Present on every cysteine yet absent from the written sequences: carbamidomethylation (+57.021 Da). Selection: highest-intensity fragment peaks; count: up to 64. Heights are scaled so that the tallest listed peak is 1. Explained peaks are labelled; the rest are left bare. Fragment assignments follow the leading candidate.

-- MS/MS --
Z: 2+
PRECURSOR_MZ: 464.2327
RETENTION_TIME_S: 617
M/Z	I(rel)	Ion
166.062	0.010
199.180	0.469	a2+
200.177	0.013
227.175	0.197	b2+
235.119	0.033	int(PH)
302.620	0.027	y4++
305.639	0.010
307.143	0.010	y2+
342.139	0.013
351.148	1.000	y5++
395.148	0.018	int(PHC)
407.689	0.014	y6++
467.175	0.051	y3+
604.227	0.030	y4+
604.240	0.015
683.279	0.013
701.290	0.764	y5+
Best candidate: IIPHCCK
Est. probability: 0.99
Lower-ranked matches: none found
Molecular formula: C39H66N12O10S2
Matched intensity: 97%
Bonds covered: 5 of 6
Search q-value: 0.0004
Observed mass: 926.451 Da
Order not fixed by the main ion series: C6-K7

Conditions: Proteolysis was carried out with trypsin. These are HCD spectra.